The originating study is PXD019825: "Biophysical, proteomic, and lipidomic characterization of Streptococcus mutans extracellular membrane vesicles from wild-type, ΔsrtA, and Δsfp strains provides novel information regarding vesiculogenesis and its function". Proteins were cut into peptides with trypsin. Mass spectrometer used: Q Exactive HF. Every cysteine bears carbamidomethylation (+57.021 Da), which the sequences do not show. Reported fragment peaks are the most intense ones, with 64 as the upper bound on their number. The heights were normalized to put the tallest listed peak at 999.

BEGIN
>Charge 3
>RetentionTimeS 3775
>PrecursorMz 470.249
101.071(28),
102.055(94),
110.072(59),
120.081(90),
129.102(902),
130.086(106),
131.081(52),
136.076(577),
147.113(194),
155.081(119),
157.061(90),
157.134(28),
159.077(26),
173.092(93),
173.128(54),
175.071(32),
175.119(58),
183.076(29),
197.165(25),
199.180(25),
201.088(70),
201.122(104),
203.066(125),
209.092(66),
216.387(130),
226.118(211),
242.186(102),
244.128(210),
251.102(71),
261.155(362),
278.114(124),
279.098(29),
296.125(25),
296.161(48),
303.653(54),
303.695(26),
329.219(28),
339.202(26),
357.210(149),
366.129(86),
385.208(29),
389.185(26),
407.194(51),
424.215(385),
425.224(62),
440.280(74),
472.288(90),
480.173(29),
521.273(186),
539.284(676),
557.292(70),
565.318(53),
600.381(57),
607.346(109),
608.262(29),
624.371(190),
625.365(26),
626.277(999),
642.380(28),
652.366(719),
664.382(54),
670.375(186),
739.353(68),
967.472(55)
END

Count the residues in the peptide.
Residue count: 12.

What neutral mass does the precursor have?
By the relation M = (m/z − 1.00728) × 3, M is 1407.725 Da.

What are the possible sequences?
1. EALKDLISDYNK	0.99

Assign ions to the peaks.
{"102.055": "a1", "129.102": "y1-18", "130.086": "y1-17", "131.081": "y2^2+", "136.076": "imm Y", "147.113": "y1", "173.092": "a2", "173.128": "IS-28 internal", "175.071": "SD-28 internal", "183.076": "b2-18", "201.088": "b2", "201.122": "IS internal", "203.066": "SD internal", "242.186": "LK internal", "244.128": "y2-17", "251.102": "DY-28 internal", "261.155": "y2", "278.114": "YN internal", "279.098": "DY internal", "296.161": "b3-18", "357.210": "LKD internal", "366.129": "SDY internal", "407.194": "y3-17", "424.215": "y3", "480.173": "SDYN internal", "539.284": "b5-18", "557.292": "b5", "608.262": "y5-18", "626.277": "y5", "642.380": "a6", "652.366": "b6-18", "670.375": "b6", "967.472": "y8"}

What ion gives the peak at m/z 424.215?
The ion at m/z 424.215 is y3, corresponding to the last 3 residues (YNK), charge 1+.

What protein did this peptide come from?
ATP-binding cassette domain-containing protein (IGS65_001580, A0AAX1K491), residues 667 to 678; number of other genes with the same peptide: 3.